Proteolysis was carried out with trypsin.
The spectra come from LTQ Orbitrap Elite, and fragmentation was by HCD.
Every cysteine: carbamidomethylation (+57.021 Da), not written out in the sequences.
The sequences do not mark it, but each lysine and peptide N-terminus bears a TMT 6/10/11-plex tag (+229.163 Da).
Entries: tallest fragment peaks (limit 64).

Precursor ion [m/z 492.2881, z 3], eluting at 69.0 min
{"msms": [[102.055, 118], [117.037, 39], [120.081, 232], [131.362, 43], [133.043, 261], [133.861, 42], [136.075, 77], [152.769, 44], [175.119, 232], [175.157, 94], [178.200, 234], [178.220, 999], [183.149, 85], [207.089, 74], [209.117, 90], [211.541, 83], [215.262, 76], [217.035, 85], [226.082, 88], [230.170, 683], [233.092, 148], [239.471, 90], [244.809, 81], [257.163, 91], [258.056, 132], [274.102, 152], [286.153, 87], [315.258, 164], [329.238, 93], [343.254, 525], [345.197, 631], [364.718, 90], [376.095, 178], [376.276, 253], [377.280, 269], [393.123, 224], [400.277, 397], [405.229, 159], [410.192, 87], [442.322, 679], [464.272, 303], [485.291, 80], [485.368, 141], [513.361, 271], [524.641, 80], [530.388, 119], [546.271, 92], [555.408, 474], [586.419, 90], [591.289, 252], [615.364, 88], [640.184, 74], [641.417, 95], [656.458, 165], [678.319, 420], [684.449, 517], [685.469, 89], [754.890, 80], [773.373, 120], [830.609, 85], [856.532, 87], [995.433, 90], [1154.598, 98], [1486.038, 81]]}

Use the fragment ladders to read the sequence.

Neutral mass 1473.842 Da (precursor m/z 492.2881, 3+).

y series (read from the C-terminus; start 19.018, water plus a proton):
y1 175.119: +156.101 = R
y3 405.229: +230.110 = tentatively E + T, or M + V, order unknown
y 591.289: +186.060 = tentatively W, or A + D, or E + G, order unknown
y 678.319: +87.030 = S
Whole peptide (MH+) minus the last y ion: 796.53 = a gap (residues unknown)

The b ladder begins at 1.007 (a proton) and is read from the N-terminus:
b1 343.254: +342.247 = L/I with the terminal +229.16
b2 442.322: +99.068 = V
b3 555.408: +113.086 = L/I
b4 684.449: +129.041 = E

From b 684.449, y 678.319 and the neutral mass: 113.09 = L/I

Reading, N- to C-terminus: LVLELS(186.060 Da)(230.110 Da)R (unresolved stretches are given as masses). Any L could be I.

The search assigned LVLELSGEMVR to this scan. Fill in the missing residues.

186.060 Da is GE, whose residues add up to 186.064.
230.110 Da is MV, whose residues add up to 230.109.
The peptide's calculated mass is 1473.843 Da.

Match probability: 99%
Annotation: y1 at 175.12, y3 at 405.23, y5 at 591.29, y6 at 678.32, b1 at 343.25, b2 at 442.32, b3 at 555.41, b4 at 684.45, y2-NH3 at 257.16, a1 at 315.26, a4 at 656.46, int SGE at 274.10, E immonium at 102.06, cleaved tag at 230.17